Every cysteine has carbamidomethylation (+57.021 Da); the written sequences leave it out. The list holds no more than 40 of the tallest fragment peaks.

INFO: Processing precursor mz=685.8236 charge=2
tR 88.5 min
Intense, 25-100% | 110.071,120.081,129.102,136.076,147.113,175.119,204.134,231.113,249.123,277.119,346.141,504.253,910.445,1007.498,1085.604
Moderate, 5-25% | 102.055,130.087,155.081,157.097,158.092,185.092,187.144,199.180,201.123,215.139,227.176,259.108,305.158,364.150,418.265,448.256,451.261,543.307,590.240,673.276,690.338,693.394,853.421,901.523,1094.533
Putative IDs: {"EFSPGCFQTIGK": "almost certain, 99%"}
Mods: only the fixed ones; Molecular formula: C61H91N15O19S; Calculated monoisotopic mass: 1369.6336 Da; Explained intensity: 69%; Cleavages seen: 8 of 11; Protein match: Toll-like receptor 3 (Tlr3, Q99MB1); Precursor neutral mass: 1369.633 Da
Labelled peaks:
147.113 y1
204.134 y2
418.265 y4
693.394 y6
853.421 y7
910.445 y8
1007.498 y9
504.253 y9(2+)
1094.533 y10
277.119 b2
364.150 b3
129.102 y1-H2O
130.087 y1-NH3
259.108 b2-H2O
346.141 b3-H2O
102.055 a1
249.123 a2
155.081 internal-PG
157.097 internal-SP-CO
185.092 internal-SP
187.144 internal-TI-CO
215.139 internal-TI
590.240 internal-PGCFQ
120.081 Imm-F

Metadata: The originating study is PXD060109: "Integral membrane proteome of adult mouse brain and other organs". Sample: Mus musculus. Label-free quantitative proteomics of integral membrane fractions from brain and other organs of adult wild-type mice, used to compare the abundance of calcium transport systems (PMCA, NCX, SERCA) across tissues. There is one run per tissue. The sample: genotype: wild type; material: spleen; extract: integral membrane fraction (carbonate-extracted); time: adult. Enzymatic digestion was performed using trypsin.